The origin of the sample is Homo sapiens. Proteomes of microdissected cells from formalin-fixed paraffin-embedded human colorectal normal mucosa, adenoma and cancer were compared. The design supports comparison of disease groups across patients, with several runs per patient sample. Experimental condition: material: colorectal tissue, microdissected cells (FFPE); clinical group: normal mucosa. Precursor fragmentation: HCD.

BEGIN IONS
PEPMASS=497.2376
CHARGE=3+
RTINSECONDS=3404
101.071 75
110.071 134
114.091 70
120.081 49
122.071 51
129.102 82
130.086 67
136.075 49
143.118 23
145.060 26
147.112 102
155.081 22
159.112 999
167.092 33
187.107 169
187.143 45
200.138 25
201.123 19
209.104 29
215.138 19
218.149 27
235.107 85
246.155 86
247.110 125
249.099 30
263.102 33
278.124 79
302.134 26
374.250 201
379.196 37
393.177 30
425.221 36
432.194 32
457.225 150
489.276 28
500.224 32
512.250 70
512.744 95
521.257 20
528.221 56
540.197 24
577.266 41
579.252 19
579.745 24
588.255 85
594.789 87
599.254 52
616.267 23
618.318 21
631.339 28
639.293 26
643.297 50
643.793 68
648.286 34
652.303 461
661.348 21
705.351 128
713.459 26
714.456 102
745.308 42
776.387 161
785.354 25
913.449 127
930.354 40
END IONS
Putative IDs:
* SVDFQHASEDARK, 98%
PTMs: none
Backbone bonds with an ion: 10 of 12
Protein match: Leukocyte elastase inhibitor (SERPINB1, P30740)
Stretches of unproven order: S1-V2, A11-R12
Annotated peaks: 101.071: imm Q; 110.071: imm H; 120.081: imm F; 129.102: y(1)-H2O; 130.086: y(1)-NH3; 147.112: y(1); 159.112: a(2); 187.107: b(2); 209.104: internal HA; 235.107: internal DF-CO; 263.102: internal DF; 302.134: b(3); 374.250: y(3); 457.225: y(8)(2+); 489.276: y(4); 512.250: y(9)-H2O(2+); 512.744: y(9)-NH3(2+); 521.257: y(9)(2+); 528.221: internal DFQH; 577.266: b(5); 594.789: y(10)(2+); 618.318: y(5); 643.297: y(11)-H2O(2+); 643.793: y(11)-NH3(2+); 652.303: y(11)(2+); 705.351: y(6); 776.387: y(7); 785.354: b(7); 913.449: y(8)